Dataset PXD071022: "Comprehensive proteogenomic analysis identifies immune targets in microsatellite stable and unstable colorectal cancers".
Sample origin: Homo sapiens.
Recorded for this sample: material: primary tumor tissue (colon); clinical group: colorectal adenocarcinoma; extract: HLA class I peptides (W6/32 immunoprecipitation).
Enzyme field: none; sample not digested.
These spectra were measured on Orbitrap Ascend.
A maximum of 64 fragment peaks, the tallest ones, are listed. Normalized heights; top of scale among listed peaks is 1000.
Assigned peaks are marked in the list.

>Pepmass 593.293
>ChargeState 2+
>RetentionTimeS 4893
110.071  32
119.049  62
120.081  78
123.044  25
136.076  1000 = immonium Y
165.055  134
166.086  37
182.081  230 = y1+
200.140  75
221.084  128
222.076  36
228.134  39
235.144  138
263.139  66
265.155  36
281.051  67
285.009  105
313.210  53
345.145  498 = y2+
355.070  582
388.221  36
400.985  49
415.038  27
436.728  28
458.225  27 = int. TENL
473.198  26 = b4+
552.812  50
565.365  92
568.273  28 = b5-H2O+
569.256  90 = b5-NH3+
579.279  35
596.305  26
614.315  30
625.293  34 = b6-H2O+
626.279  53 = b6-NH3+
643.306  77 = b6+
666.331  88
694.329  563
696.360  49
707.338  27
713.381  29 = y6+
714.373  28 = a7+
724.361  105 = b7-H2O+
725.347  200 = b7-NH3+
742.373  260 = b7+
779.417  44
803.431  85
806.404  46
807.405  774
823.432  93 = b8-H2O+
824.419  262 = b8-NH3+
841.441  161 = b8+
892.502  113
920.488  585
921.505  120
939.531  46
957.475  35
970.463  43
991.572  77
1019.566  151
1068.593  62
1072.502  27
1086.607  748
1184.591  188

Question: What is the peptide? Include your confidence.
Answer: QTENLGVVYY
Reliability: near certain, 99%

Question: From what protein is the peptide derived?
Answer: DnaJ homolog subfamily B member 14 (DNAJB14, Q8TBM8), residues 290 to 299.

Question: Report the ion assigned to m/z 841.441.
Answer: The m/z 841.441 peak is b8+, meaning the first 8 residues (QTENLGVV), charge 1+.

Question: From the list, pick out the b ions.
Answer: b4, b6, b7 and b8.

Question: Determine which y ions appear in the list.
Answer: y1, y2 and y6.